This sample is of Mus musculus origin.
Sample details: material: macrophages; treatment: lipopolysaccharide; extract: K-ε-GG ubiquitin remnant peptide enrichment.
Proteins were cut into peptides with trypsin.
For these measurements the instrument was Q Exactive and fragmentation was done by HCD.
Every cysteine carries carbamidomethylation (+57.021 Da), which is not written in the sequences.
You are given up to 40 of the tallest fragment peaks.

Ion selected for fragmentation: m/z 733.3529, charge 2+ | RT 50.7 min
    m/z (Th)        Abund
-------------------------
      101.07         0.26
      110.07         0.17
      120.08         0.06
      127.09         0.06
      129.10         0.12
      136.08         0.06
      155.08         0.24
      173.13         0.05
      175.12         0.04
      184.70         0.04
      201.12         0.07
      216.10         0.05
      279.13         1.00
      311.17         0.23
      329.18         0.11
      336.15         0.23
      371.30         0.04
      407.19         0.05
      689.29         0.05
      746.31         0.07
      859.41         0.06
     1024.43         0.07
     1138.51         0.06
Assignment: ISQLK[+114.0429]MEDAGPY
Chance of being right: 99%
Close rivals: none close
Mods: a diglycine remnant of ubiquitin on K5
Calculated mass: 1464.6919 Da
Error: -0.4 ppm
Explained intensity: 78%
Bonds covered: 6 of 11
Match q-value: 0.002
Protein: T-lymphocyte surface antigen Ly-9 (Ly9, Q01965)
Location: 323-334
Organism: Mus musculus
Annotation:
279.13 y2+
101.07 imm(Q)
155.08 int GP
336.15 y3+
311.17 b3-H2O+
329.18 b3+
1024.43 y8+
201.12 b2+
127.09 int GP-CO
136.08 imm(Y)
173.13 a2+
216.10 int SQ
407.19 y4+